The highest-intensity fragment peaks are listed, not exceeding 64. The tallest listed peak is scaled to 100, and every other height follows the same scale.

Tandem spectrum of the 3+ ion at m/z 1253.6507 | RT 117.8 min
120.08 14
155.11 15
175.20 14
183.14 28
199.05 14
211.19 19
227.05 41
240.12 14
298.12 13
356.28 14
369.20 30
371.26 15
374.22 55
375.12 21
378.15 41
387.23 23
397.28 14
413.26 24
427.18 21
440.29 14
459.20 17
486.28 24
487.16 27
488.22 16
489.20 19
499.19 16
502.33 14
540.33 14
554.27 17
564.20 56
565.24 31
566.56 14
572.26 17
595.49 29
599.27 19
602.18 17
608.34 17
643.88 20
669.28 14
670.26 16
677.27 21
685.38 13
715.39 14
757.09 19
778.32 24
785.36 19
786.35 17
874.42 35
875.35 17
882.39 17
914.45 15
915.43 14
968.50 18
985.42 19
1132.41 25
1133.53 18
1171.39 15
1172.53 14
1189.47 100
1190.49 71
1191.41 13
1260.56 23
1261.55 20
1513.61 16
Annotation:
- y4, 378.15
- y5 +W, 564.20
- y6 +L, 677.27
- y7 +T, 778.32
- y12, 1260.56
- b7, 785.36
- b8 +E, 914.45
- b9 +A, 985.42
- b10 +F, 1132.41
- b12++ +GP, 643.88
- b14++ +LL, 757.09
- y8-NH3, 874.42
- b5-NH3, 554.27
- b11++ or y11++, 595.49
- b11 or y11, 1189.47
- imm(F), 120.08
- y8-NH3 isotope, 875.35
- b10 isotope, 1133.53
- y12 isotope, 1261.55
Potential peptides:
#1 [Acetyl]-KASQNTIEAFGPLLPEFLGGSADLAPSNLTLWSGSK (confidence 35%)
#2 another sequence or form (confidence 65%)
Measured neutral mass: 3757.930 Da

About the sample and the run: Biological source: Salmonella phage SPN3US. Recorded for this sample: material: cells; medium: M9CA medium with glucose. Protein cleavage by trypsin. The data come from Orbitrap Fusion Lumos. Low-resolution MS/MS; allow 0.5 m/z on fragment masses.